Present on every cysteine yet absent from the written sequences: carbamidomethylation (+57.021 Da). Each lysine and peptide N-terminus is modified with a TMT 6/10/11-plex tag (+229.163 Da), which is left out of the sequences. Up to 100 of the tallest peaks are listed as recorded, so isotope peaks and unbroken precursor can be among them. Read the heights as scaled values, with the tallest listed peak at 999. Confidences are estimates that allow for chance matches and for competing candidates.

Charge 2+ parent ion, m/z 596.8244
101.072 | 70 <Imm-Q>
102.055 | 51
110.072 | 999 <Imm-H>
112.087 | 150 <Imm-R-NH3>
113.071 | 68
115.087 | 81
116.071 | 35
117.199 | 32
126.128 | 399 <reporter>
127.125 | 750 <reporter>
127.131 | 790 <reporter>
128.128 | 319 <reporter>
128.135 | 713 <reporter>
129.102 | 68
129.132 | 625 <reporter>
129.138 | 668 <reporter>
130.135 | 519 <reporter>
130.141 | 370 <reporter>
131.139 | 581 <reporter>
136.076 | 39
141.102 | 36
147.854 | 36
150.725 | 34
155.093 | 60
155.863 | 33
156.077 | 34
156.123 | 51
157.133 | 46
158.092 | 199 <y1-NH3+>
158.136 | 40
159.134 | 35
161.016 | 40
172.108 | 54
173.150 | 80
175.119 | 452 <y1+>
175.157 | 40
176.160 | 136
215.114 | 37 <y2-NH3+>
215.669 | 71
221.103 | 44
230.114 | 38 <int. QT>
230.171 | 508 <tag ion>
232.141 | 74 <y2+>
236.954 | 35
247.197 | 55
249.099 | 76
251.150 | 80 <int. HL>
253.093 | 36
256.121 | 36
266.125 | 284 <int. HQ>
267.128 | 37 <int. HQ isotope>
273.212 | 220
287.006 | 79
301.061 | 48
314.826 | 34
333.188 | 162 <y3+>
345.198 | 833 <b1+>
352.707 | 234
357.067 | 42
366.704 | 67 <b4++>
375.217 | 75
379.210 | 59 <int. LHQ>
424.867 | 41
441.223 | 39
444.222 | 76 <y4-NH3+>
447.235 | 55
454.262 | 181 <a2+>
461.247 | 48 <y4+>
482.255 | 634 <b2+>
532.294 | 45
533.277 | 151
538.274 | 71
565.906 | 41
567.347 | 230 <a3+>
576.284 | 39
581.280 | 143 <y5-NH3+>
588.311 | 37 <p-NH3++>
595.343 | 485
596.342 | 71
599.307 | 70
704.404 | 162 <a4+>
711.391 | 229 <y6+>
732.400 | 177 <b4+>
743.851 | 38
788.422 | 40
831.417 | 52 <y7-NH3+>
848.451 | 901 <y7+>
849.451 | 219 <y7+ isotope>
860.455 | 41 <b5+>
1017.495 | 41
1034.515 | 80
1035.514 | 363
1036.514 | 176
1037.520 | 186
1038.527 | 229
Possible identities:
* DHLHQTGR: almost certain, 99%
PTMs: only the fixed ones
Elemental formula: C47[13C]4H82N17[15N]O15
Precursor mass error: +2.6 ppm
Source protein: Nicotinamide/nicotinic acid mononucleotide adenylyltransferase 3 (Nmnat3, Q99JR6)
Organism: Mus musculus
Measured neutral mass: 1191.634 Da
Order taken from the database: L3-H4

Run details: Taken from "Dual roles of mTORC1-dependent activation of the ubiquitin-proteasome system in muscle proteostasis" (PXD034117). This sample is of Mus musculus origin. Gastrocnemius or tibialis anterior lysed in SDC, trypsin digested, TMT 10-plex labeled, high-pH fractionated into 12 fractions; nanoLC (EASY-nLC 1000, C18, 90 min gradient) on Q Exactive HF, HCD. Enzymatic digestion was performed using trypsin. MS used: Q Exactive HF.